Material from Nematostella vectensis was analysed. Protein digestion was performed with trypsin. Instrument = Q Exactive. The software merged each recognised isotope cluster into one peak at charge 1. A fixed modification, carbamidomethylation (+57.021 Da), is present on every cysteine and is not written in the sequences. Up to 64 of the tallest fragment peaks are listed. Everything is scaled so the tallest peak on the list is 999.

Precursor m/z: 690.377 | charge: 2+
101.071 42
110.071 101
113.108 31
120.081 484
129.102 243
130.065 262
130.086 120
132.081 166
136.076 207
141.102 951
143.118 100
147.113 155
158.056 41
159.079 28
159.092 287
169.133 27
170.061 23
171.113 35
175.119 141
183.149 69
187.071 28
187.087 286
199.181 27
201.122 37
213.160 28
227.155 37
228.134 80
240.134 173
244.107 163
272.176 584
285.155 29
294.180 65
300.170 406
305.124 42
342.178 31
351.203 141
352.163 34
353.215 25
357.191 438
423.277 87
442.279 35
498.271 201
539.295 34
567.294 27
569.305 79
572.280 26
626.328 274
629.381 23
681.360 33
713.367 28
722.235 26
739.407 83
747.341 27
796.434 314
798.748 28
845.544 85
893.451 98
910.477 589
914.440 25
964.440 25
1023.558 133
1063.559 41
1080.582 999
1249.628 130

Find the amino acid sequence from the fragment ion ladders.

Precursor (2+) at m/z 690.377: neutral mass 1378.739 Da.

Take water plus a proton (19.018) as the start and read the y series from the C-terminus:
y1 147.113: +128.095 = K
y2 294.180: +147.067 = F
y3 351.203: +57.023 = G
y4 498.271: +147.068 = F
y5 569.305: +71.034 = A
y6 626.328: +57.023 = G
y7 739.407: +113.079 = L/I
y8 796.434: +57.027 = G
y9 910.477: +114.043 = N
y10 1023.558: +113.081 = L/I
y11 1080.582: +57.024 = G
The whole peptide (MH+) lies 299.16 above the last y ion, matching a gap that may be L/I + W (this step gives no order)

b ladder from the N-terminus, baseline proton = 1.007:
b2 300.170: +299.163 = a gap that may be L/I + W (this step gives no order)
b3 357.191: +57.021 = G

That gives <299.163>GLNGLGAFGFK; these steps do not settle the rest. I and L are not distinguished.

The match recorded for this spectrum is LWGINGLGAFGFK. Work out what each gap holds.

LW weighs 299.163, for the gap of 299.163.
Whole peptide: calculated 1378.740 Da, measured 1378.739.

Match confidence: 99%
Ion assignments: 1080.582 y11; 910.477 y9; 272.176 a2; 120.081 imm. F; 357.191 b3; 300.170 b2; 796.434 y8; 159.092 imm. W; 626.328 y6; 129.102 y1-H2O; 498.271 y4; 244.107 internal WG; 147.113 y1; 351.203 y3; 1023.558 y10; 1249.628 y12-NH3; 130.086 y1-NH3; 143.118 internal GI-CO; 893.451 y9-NH3; 739.407 y7; 228.134 internal IN; 569.305 y5; 294.180 y2; 1063.559 y11-NH3; 171.113 internal GI; 352.163 internal FGF; 342.178 internal GING; 285.155 internal GIN; 567.294 b5-NH3